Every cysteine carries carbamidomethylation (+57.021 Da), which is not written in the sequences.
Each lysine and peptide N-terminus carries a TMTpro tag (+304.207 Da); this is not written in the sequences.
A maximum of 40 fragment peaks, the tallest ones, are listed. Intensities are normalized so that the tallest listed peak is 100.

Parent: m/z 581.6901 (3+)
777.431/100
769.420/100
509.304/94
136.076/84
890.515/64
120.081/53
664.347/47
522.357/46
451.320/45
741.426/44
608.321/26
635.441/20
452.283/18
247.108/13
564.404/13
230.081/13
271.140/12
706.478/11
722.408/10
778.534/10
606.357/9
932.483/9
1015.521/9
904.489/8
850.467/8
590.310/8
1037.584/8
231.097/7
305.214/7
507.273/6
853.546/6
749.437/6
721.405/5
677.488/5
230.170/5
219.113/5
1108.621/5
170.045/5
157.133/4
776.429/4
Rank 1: ETELIFALAK, 0.99
Mods: only the fixed ones | Formula: C69[13C]14H137N13[15N]4O22 | Theoretical neutral mass: 1742.0475 Da | Precursor mass error: +0.5 ppm | Share of listed intensity explained: 45% | Precursor neutral mass: 1742.048 Da | Peptide ends: one end was not made by the enzyme
Explained peaks: b4 at 777.431 | b5 at 890.515 | Imm-F at 120.081 | b3 at 664.347 | y2 at 522.357 | y1 at 451.320 | y3 at 635.441 | y4 at 706.478 | b6 at 1037.584 | int. TE at 231.097 | tag ion at 305.214 | y5 at 853.546 | a4 at 749.437 | int. FA at 219.113 | b7 at 1108.621

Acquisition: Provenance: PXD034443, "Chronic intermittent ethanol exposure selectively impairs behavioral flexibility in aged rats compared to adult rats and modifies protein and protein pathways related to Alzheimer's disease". Material from Rattus norvegicus was analysed. Experimental condition: material: hippocampus; time: aged (70 weeks old at start); tmt mix: ethanol gavage and water gavage rats; fraction: 8. Protein cleavage by trypsin. The spectra were recorded on Q Exactive HF.